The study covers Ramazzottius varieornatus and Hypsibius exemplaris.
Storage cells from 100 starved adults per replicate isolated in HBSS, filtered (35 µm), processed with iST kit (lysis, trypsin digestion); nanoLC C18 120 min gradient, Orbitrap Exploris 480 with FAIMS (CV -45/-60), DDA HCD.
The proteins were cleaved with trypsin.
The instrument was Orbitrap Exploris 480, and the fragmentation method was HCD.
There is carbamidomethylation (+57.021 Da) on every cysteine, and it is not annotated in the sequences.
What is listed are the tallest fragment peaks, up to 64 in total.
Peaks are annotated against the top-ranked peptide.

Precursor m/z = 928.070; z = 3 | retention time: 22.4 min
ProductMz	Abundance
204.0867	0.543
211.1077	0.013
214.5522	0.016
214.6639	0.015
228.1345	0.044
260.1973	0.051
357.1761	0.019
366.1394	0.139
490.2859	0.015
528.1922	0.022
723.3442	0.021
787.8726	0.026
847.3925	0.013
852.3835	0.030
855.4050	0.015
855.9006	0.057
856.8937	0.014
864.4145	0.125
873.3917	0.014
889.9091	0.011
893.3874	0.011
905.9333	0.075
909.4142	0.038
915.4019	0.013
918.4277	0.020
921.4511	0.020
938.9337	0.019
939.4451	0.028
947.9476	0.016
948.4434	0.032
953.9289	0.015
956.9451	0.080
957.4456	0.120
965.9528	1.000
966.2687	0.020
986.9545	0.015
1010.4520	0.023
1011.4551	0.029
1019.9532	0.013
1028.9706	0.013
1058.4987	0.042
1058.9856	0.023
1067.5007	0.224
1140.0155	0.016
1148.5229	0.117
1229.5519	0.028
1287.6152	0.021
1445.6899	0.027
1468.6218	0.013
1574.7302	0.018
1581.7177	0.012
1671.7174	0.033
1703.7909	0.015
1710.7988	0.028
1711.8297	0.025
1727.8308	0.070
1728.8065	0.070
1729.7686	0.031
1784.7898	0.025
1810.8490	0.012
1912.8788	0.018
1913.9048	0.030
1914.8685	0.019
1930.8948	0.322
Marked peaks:
| m/z | ion |
|---|---|
| 260.1973 | y2 |
| 490.2859 | y4 |
| 228.1345 | b2 |
| 357.1761 | b3 |
| 873.3917 | b8 |
| 1010.4520 | b9 |
| 1468.6218 | b13 |
| 1581.7177 | b14 |
| 1067.5007 | y9-NH3 |
| 211.1077 | b2-NH3 |
| 204.0867 | HexNAc oxonium |
| 366.1394 | HexHexNAc oxonium |
| 528.1922 | Hex2HexNAc oxonium |
| 864.4145 | Y0++ |
| 965.9528 | Y1++ |
| 1148.5229 | Y3++ |
| 1229.5519 | Y4++ |
| 1727.8308 | Y0 |
| 1930.8948 | Y1 |
| 1011.4551 | b9 13C |
Likeliest peptide: LNEEGTTQHN[Glycan:HexNAc2Hex4]NTEIK
Confidence in the match: 0.90
Mods: an N-glycan of composition HexNAc2Hex4 on N10; Molecular formula: C110H180N24O59; Matched intensity: 70%; Bond coverage: 7 of 14; Protein match: Secretory-abundant heat soluble protein 1 (SAHS1, J7MFT5); Observed mass: 2781.188 Da; Order not fixed by the main ion series: L1-N2, E4-Q8, T12-E13